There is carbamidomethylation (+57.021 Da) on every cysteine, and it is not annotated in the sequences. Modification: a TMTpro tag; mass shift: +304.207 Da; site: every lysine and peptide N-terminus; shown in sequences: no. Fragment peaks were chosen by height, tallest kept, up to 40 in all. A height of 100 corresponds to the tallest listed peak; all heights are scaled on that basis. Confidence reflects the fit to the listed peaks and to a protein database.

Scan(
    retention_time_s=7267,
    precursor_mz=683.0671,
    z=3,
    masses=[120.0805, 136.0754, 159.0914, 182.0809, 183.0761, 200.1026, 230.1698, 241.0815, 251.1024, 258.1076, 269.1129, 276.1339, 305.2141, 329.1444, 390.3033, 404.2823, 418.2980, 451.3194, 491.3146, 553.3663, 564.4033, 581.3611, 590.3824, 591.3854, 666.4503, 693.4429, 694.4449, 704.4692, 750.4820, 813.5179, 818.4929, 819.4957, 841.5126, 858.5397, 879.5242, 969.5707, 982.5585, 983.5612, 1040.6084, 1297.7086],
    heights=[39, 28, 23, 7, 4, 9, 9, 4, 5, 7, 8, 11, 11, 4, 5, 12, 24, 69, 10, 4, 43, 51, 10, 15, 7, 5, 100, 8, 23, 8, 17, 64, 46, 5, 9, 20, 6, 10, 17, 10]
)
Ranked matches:
1. LYLFQAQEWLK [99%]
PTMs: only the fixed ones
Chemical formula: C87[13C]14H153N17[15N]4O23
Calculated mass: 2046.1799 Da
Precursor mass error: -0.2 ppm
Share of listed intensity explained: 74%
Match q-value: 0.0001
Observed mass: 2046.179 Da
Peak labels: 120.0805 Imm-F, 136.0754 Imm-Y, 159.0914 Imm-W, 200.1026 QA internal, 258.1076 QE internal, 276.1339 FQ internal, 305.2141 cleaved tag, 329.1444 AQE internal, 390.3033 a1, 418.2980 b1, 451.3194 y1, 553.3663 a2, 564.4033 y2, 581.3611 b2, 666.4503 a3, 694.4449 b3, 750.4820 y3, 813.5179 a4, 841.5126 b4, 879.5242 y4, 969.5707 b5, 1040.6084 b6, 1297.7086 b8

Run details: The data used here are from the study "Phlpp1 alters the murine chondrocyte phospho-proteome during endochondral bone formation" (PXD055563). The sample material stems from Mus musculus. Experimental condition: material: chondrocytes; extract: total protein (unenriched); fraction: 12. The protease used was trypsin. Data were collected on Orbitrap Fusion Lumos.